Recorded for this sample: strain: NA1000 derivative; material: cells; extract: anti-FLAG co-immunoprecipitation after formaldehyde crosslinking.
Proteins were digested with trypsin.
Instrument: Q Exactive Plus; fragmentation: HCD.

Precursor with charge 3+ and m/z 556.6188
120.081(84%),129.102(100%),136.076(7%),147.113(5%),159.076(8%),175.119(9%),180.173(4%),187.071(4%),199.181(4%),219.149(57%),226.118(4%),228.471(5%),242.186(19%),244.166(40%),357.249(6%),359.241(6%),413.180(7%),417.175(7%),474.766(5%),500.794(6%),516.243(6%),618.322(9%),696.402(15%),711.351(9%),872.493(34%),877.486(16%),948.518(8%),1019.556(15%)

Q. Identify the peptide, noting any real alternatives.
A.
* FVDASEAAFNKELAR (near certain, 99%)

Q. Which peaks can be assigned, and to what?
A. 120.081 F immonium; 159.076 int AS; 175.119 y1; 187.071 int DA; 219.149 a2; 359.241 y3; 474.766 y8++; 618.322 y11++; 711.351 y13++; 877.486 y7; 948.518 y8; 1019.556 y9

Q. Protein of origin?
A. Beta-lactamase, type II (CCNA_02223, A0A0H3C8I8), residues 267 to 281.